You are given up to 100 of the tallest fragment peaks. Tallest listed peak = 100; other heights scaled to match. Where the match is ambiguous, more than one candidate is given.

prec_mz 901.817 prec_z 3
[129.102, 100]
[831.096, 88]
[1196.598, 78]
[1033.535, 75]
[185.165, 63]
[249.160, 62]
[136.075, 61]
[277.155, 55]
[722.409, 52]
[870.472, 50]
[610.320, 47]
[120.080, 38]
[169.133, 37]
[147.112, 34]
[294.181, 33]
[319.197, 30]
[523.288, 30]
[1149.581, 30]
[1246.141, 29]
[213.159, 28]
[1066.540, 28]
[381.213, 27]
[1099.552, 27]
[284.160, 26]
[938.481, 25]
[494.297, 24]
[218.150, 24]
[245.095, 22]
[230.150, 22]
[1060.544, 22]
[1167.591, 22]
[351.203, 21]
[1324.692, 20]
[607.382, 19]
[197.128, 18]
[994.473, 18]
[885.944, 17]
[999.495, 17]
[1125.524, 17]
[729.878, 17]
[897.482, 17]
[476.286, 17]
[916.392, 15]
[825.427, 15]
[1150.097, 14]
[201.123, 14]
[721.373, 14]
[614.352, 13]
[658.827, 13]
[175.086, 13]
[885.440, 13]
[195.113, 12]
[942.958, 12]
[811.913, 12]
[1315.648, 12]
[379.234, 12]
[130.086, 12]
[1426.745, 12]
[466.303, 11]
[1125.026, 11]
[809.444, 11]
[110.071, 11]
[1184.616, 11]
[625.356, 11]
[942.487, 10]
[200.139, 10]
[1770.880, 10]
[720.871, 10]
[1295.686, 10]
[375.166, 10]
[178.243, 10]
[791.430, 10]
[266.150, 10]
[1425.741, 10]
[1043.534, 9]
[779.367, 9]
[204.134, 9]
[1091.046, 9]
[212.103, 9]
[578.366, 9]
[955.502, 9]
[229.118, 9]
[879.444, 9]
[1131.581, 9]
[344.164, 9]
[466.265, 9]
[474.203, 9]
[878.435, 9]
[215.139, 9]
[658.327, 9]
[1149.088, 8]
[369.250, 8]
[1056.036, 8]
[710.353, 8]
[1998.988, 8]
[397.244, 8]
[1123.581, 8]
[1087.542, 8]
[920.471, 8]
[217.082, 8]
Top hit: VLPPVSILDSEQTKYYFLSGFTAK
Probability: 0.99
Lower-ranked matches: none
Modified residues: none; Chemical formula: C128H195N27O37; Explained intensity: 55%; Bond coverage: 18 of 23; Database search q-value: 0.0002; Organism: Prevotella intermedia
Fragment matches: 147.112 y1, 218.150 y2, 319.197 y3, 466.265 y4, 523.288 y5, 610.320 y6, 870.472 y8, 1033.535 y9, 1196.598 y10, 1324.692 y11, 1425.741 y12, 885.440 y15 2+, 942.958 y16 2+, 999.495 y17 2+, 1056.036 y18 2+, 1099.552 y19 2+, 1149.088 y20 2+, 1246.141 y22 2+, 831.096 y22 3+, 213.159 b2, 129.102 y1-H2O, 130.086 y1-NH3, 200.139 y2-H2O, 201.123 y2-NH3, 1091.046 y19-NH3 2+, 1184.616 b21-NH3 2+, 185.165 a2, 266.150 PVS-H2O internal, 284.160 PVS internal, 294.181 PPV internal, 381.213 PPVS internal, 397.244 PVSI internal, 474.203 YYF internal, 494.297 PPVSI internal, 607.382 PPVSIL internal, 625.356 PVSILD internal, 120.080 immonium F, 136.075 immonium Y, 885.944 y15 2+ isotope, 1426.745 y12 isotope

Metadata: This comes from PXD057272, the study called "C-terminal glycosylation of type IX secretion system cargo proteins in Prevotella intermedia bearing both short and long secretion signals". Material from Prevotella intermedia ATCC 25611 = DSM 20706 was analysed. Sample conditions: strain: ATCC 25611; medium: brain-heart infusion and tryptic soy broth with hemin, vitamin K and cysteine; time: 24 h growth. Digestion: trypsin. The experiment used Orbitrap Fusion Lumos as its mass spectrometer.